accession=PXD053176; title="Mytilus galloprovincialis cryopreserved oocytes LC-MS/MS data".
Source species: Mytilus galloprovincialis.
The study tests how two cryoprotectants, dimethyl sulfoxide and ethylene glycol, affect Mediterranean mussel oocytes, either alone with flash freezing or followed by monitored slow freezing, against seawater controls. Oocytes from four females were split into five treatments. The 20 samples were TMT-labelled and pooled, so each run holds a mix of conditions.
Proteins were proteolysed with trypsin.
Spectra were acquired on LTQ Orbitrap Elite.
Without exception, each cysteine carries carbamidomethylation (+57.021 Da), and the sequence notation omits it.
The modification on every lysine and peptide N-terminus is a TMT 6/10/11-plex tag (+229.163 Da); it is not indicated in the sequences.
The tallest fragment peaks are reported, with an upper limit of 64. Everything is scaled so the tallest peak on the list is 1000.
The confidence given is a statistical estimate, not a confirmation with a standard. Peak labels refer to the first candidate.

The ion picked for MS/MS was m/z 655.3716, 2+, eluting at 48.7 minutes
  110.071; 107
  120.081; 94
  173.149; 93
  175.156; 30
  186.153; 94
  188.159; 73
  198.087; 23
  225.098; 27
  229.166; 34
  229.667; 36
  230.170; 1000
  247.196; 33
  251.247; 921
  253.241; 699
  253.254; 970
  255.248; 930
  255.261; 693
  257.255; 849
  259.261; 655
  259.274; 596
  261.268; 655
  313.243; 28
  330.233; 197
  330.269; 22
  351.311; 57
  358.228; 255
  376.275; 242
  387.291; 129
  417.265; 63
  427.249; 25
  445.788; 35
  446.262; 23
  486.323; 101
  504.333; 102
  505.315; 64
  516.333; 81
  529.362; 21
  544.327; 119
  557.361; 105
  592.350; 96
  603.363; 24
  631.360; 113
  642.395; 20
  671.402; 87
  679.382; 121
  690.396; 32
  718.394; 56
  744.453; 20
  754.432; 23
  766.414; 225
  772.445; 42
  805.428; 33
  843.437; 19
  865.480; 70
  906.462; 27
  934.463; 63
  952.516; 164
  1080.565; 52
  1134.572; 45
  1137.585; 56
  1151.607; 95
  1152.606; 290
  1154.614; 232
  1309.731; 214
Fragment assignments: [(230.170, "whole tag"), (358.228, "b(1)"), (376.275, "y(1)"), (766.414, "y(5)"), (1309.731, "prec"), (330.233, "a(1)"), (952.516, "y(7)"), (679.382, "y(4)"), (544.327, "b(3)"), (631.360, "b(4)"), (592.350, "y(3)"), (516.333, "a(3)"), (865.480, "y(6)"), (505.315, "y(2)"), (934.463, "b(7)"), (417.265, "a(2)"), (718.394, "b(5)"), (805.428, "b(6)"), (690.396, "a(5)"), (427.249, "b(2)-H2O"), (603.363, "a(4)")]
Peptide call: QSVSSSEK (prob. 0.99)
Elemental formula: C49[13C]8H98N12[15N]2O20; Calculated monoisotopic mass: 1308.7291 Da; Mass error: -0.3 ppm; Intensity explained: 26%; Species: Mytilus galloprovincialis; Order not shown by the fragments: none